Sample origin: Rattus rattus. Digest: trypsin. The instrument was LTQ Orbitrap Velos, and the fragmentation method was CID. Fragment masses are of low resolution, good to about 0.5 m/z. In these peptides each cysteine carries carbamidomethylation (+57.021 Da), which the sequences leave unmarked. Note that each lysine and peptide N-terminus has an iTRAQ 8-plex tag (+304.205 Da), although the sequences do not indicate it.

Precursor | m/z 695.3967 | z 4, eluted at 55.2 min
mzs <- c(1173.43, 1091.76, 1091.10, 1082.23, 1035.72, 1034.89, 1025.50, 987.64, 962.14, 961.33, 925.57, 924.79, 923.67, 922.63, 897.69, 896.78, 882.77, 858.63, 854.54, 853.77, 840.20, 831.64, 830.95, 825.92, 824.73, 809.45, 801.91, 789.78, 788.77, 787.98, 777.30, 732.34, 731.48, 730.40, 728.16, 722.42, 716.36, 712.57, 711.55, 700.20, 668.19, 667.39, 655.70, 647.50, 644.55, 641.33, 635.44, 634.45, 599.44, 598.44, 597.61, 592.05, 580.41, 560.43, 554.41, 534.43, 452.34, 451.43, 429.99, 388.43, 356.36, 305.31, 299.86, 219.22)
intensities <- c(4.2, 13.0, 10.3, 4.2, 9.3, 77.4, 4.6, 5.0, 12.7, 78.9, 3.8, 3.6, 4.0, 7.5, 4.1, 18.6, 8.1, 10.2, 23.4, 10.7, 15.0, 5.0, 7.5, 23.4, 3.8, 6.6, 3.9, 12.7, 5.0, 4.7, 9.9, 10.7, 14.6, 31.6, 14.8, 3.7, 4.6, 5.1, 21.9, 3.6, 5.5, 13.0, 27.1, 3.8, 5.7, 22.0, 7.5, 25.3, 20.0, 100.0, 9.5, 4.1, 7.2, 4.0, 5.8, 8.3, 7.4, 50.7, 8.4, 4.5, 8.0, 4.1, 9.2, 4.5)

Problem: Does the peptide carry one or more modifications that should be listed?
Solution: Yep: oxidation on M15.

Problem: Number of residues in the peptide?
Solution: 16 residues.

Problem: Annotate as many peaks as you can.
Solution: y1 +K at 451.43 | y2 +M(+15.99) at 598.44 | y2^2 at 299.86 | y3 +L at 711.55 | y3^2 at 356.36 | y4 +F at 858.63 | y4^2 at 429.99 | y5 +E at 987.64 | b3 +SIE at 634.45 | b7^2 at 667.39 | b9^2 +ED at 789.78 | b10^2 +T at 840.20 | b11^2 +L at 896.78 | b12^2 +E at 961.33 | b13^2 +F at 1034.89 | b14^2 +L at 1091.10 | y2-18 at 580.41 | b14-18^2 at 1082.23 | y1 13C at 452.34 | y2 13C at 599.44 | b3 13C at 635.44 | y3 13C at 712.57

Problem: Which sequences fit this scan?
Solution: SIEPGLKEDTLEFLM(+15.99)K, 99%

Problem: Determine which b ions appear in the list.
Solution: b3, b7, b9, b10, b11, b12, b13 and b14.

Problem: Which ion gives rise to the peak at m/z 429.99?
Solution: The identity of the m/z 429.99 peak is y4^2: the last 4 residues (FLMK), charge 2+.